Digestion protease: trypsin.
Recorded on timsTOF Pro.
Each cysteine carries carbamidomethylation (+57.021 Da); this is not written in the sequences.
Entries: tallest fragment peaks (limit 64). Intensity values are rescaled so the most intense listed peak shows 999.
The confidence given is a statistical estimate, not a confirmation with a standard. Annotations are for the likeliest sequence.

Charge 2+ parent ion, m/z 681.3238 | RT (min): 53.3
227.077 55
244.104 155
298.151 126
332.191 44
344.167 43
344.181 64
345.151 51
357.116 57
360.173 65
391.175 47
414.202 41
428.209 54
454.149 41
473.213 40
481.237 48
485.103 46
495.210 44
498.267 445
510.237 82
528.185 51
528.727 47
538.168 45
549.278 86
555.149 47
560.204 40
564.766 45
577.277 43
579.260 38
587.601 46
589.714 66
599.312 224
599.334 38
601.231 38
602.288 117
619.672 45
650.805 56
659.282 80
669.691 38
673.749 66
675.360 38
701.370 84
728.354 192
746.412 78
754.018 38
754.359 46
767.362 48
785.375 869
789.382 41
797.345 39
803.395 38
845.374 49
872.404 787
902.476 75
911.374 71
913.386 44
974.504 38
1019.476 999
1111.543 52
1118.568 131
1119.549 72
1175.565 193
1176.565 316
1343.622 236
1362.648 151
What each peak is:
  498.267 y4
  599.312 y5
  728.354 y6
  785.375 y7
  872.404 y8
  1019.476 y9
  510.237 y9^2+
  1175.565 y11
  244.104 b2
  577.277 b5
  481.237 y4-NH3
  767.362 y7-H2O
  549.278 a5
Rank 1: WGVFSGETPPER, probability 99%
PTMs: none
Chemical formula: C62H88N16O19
Theoretical neutral mass: 1360.6412 Da
Mass error: -6.0 ppm
Explained intensity: 55%
Order not shown by the fragments: P9-R12